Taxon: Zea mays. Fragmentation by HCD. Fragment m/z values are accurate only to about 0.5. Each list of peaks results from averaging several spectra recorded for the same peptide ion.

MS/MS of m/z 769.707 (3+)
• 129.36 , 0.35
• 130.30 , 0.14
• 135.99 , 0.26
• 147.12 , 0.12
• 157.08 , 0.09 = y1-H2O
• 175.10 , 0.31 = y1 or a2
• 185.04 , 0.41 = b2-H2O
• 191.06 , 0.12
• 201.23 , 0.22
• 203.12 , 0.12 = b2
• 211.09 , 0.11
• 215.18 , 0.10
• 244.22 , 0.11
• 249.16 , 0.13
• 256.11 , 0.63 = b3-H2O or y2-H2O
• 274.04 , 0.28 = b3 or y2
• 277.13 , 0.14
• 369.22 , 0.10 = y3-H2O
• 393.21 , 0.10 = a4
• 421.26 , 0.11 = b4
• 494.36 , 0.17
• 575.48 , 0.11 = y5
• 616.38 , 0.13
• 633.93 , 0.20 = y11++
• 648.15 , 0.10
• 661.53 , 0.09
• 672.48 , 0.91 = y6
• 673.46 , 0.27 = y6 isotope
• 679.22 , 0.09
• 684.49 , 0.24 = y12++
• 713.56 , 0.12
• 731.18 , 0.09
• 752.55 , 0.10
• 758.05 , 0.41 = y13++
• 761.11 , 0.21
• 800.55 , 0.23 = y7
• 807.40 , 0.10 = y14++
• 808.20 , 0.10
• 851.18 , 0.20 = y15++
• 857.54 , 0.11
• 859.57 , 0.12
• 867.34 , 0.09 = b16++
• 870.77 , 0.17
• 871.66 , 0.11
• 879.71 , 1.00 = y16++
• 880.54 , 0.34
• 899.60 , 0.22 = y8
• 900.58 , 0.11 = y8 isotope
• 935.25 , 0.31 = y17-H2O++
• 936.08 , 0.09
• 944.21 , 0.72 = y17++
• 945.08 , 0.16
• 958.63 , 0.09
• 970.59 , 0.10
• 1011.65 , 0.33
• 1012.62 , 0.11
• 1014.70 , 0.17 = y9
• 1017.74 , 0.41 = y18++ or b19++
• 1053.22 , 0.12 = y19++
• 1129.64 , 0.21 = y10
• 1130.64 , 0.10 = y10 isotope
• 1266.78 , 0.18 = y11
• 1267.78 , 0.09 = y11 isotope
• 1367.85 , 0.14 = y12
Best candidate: DSAFEGSVFTHDDVKPGMLVR, near certain, 99%
PTMs: none
Calculated mass: 2306.1001 Da
Share of listed intensity explained: 65%
Bond coverage: 14 of 20
Residues whose order the peaks leave open: D1-S2, A3-F4, G17-R21